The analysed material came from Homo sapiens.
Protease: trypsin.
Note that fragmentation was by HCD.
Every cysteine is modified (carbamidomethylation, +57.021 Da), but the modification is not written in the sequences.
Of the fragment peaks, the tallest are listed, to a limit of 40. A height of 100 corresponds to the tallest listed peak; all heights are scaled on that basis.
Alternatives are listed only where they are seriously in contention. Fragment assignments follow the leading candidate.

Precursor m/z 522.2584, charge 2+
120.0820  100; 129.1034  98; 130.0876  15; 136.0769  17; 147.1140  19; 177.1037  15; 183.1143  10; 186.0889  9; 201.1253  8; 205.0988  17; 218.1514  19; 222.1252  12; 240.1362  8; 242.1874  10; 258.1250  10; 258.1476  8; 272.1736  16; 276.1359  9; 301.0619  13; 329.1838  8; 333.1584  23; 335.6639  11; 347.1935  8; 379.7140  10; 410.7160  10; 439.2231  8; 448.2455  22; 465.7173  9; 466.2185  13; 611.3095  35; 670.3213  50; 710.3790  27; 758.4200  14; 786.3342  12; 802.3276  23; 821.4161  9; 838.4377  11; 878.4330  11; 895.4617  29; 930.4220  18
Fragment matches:
147.1140 → y(1)+
218.1514 → y(2)+
347.1935 → y(3)+
448.2455 → y(4)+
611.3095 → y(5)+
710.3790 → y(6)+
838.4377 → y(7)+
895.4617 → y(8)+
205.0988 → b(2)+
333.1584 → b(3)+
129.1034 → y(1)-H2O+
130.0876 → y(1)-NH3+
201.1253 → y(2)-NH3+
329.1838 → y(3)-H2O+
821.4161 → y(7)-NH3+
410.7160 → y(7)-H2O++
878.4330 → y(8)-NH3+
439.2231 → y(8)-H2O++
177.1037 → a(2)+
186.0889 → internal GQ
120.0820 → imm(F)
136.0769 → imm(Y)
Peptide call: FGQVYTEAK selected as M+1 - 90%
PTMs: none
Molecular formula: C48H71N11O15
Intensity explained: 67%
Cleavages seen: 8 of 8
Source protein: Dolichyl-diphosphooligosaccharide--protein glycosyltransferase subunit STT3A (STT3A, P46977)
Measured neutral mass: 1042.502 Da (M+1 peak)